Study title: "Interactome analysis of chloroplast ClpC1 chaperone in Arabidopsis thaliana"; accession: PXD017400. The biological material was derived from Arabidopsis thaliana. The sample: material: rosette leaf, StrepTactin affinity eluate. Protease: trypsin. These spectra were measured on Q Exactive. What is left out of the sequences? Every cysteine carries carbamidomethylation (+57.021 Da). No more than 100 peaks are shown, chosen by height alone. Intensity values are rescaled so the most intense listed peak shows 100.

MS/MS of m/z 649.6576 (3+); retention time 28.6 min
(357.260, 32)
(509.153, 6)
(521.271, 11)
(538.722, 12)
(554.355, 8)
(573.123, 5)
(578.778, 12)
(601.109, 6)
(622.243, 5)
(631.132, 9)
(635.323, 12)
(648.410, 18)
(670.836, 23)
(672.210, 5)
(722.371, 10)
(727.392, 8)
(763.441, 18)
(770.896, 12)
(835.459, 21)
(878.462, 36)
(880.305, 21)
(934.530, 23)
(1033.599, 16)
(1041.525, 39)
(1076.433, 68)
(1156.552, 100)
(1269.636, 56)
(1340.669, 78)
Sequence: YGWSIALDYDDYKPLK (confident, 99%)
Calculated monoisotopic mass: 1945.9462 Da
Precursor error: +2.5 ppm
Bonds covered: 8 of 15
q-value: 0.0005
Measured neutral mass: 1945.951 Da
Labelled peaks:
509.153 DYDD internal
521.271 y8(2+)
578.778 y9(2+)
635.323 y10(2+)
670.836 y11(2+)
727.392 y12(2+)
763.441 y6
770.896 y13(2+)
878.462 y7
1041.525 y8
1156.552 y9
1269.636 y10
1340.669 y11